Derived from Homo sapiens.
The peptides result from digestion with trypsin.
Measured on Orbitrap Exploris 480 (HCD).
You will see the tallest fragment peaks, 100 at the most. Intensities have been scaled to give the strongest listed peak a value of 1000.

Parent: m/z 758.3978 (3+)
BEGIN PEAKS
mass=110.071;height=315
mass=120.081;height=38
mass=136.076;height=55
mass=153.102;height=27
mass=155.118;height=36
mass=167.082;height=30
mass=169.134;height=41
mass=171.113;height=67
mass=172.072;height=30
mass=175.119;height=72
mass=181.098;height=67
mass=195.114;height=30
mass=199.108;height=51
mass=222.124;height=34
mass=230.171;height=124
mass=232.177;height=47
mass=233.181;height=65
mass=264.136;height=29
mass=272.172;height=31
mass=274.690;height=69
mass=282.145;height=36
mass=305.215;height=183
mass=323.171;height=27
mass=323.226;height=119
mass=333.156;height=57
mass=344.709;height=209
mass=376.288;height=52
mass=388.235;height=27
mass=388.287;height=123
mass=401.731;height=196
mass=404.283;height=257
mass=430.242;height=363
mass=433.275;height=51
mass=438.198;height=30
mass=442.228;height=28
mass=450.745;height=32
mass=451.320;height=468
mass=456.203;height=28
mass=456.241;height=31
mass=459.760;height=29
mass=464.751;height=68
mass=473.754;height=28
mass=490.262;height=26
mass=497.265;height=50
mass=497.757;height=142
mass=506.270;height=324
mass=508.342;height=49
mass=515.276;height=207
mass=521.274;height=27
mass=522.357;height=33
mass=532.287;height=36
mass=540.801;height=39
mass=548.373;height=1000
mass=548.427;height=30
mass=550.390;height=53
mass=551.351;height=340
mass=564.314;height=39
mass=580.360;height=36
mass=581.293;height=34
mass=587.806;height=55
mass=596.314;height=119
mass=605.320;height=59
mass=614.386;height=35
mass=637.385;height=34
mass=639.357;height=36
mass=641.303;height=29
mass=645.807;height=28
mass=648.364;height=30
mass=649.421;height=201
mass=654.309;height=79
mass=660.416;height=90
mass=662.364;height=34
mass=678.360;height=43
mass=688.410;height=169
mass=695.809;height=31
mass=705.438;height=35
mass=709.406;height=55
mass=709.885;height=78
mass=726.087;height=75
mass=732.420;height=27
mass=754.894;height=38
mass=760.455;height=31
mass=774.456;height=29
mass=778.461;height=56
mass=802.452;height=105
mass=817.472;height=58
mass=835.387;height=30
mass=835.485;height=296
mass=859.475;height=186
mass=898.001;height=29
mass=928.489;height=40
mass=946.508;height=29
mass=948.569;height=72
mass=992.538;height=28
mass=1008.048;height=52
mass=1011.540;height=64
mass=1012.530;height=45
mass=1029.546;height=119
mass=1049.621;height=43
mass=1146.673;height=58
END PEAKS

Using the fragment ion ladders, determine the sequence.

Precursor: m/z 758.3978; charge: 3+; neutral mass: 2272.172 Da.

y ions read from the C-terminal end; the starting point is water plus a proton (19.018):
y1 451.320: +432.302 = K(+304.21)
y2 548.373: +97.053 = P
y3 649.421: +101.048 = T
y4 778.461: +129.040 = E
y5 835.485: +57.024 = G
y6 948.569: +113.084 = L/I
y7 1049.621: +101.052 = T
y8 1146.673: +97.052 = P
Step from the final y ion to the whole peptide (MH+): 1126.51 = residues left unassigned

b fragments, read from the N-terminus, starting with one proton (1.007):
b1 404.283: +403.276 = V with the terminal +304.21
b2 551.351: +147.068 = F
b3 688.410: +137.059 = H
b4 802.452: +114.042 = N
b5 859.475: +57.023 = G
b6 946.508: +87.033 = S

Given the precursor mass, the b ion at 946.508 and the y ion at 1146.673 break bonds that are 181.01 apart: T(+79.97)

The peptide comes out as [TMTpro]-VFHNGST[Phospho]PTLGETPK[TMTpro], calculated mass 2272.175 Da. Telling L from I takes more than these masses.

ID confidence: strong
Other candidates: [TMTpro]-VFHNGS[Phospho]TPTLGETPK[TMTpro] (very weak)
Assignments (best match): 451.320 [y1 +K[TMTpro]], 548.373 [y2 +P], 274.690 [y2(2+)], 649.421 [y3 +T], 778.461 [y4 +E], 835.485 [y5 +G], 948.569 [y6 +L], 1049.621 [y7 +T], 1146.673 [y8 +P], 404.283 [b1 +[TMTpro]-V], 551.351 [b2 +F], 688.410 [b3 +H], 344.709 [b3(2+)], 802.452 [b4 +N], 401.731 [b4(2+)], 859.475 [b5 +G], 430.242 [b5(2+)], 946.508 [b6 +S], 473.754 [b6(2+)], 760.455 [y4-H2O], 817.472 [y5-H2O], 928.489 [b6-H2O], 464.751 [b6-H2O(2+)], 1029.546 [b7-H3PO4], 515.276 [b7-H3PO4(2+)], 654.309 [b9-H2O(2+)], 376.288 [a1], 660.416 [a3], 774.456 [a4], 171.113 [LG internal], 172.072 [NG internal], 181.098 [PT-H2O internal], 199.108 [PT internal], 456.203 [FHNG internal], 110.071 [immonium H], 120.081 [immonium F], 305.215 [whole tag]